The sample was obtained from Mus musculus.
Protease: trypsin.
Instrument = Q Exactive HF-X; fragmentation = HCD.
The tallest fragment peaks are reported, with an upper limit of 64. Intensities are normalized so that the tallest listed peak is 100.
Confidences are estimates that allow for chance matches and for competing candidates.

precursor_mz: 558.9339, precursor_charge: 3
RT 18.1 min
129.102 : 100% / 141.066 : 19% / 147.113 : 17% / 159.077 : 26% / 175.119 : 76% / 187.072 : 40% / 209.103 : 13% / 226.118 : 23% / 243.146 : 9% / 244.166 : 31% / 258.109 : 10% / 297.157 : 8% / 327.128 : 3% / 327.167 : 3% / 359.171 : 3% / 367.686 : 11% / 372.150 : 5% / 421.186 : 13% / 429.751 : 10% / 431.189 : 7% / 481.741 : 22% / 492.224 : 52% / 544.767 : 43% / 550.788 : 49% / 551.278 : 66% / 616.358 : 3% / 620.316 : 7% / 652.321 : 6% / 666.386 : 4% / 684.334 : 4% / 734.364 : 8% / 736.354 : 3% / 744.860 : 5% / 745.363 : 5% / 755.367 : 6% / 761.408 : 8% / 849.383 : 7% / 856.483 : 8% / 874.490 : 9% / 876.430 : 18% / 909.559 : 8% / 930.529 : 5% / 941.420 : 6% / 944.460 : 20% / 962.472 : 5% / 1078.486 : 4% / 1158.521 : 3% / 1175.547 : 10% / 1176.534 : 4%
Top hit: GEANKPSAADNKAMDR - confident
Chemical formula: C66H111N23O26S
Theoretical neutral mass: 1673.7791 Da
Precursor mass error: +0.4 ppm
Intensity explained: 38%
Neutral mass: 1673.780 Da
Residues whose order the peaks leave open: G1-E2, M14-D15
Peak labels:
129.102 : 100% (n/a) / 141.066 : 19% (n/a) / 147.113 : 17% (n/a) / 159.077 : 26% (a_2+) / 175.119 : 76% (y_1+) / 187.072 : 40% (b_2+) / 209.103 : 13% (n/a) / 226.118 : 23% (n/a) / 243.146 : 9% (n/a) / 244.166 : 31% (n/a) / 258.109 : 10% (b_3+) / 297.157 : 8% (n/a) / 327.128 : 3% (n/a) / 327.167 : 3% (internal PSAA) / 359.171 : 3% (y_6-NH3++) / 367.686 : 11% (y_6++) / 372.150 : 5% (b_4+) / 421.186 : 13% (y_3+) / 429.751 : 10% (n/a) / 431.189 : 7% (n/a) / 481.741 : 22% (n/a) / 492.224 : 52% (y_4+) / 544.767 : 43% (n/a) / 550.788 : 49% (n/a) / 551.278 : 66% (n/a) / 616.358 : 3% (n/a) / 620.316 : 7% (y_5+) / 652.321 : 6% (y_12++) / 666.386 : 4% (n/a) / 684.334 : 4% (b_7+) / 734.364 : 8% (y_6+) / 736.354 : 3% (y_14-NH3++) / 744.860 : 5% (y_14++) / 745.363 : 5% (y_14++ iso1) / 755.367 : 6% (b_8+) / 761.408 : 8% (n/a) / 849.383 : 7% (y_7+) / 856.483 : 8% (n/a) / 874.490 : 9% (n/a) / 876.430 : 18% (n/a) / 909.559 : 8% (n/a) / 930.529 : 5% (n/a) / 941.420 : 6% (b_10+) / 944.460 : 20% (n/a) / 962.472 : 5% (n/a) / 1078.486 : 4% (y_10+) / 1158.521 : 3% (y_11-NH3+) / 1175.547 : 10% (y_11+) / 1176.534 : 4% (n/a)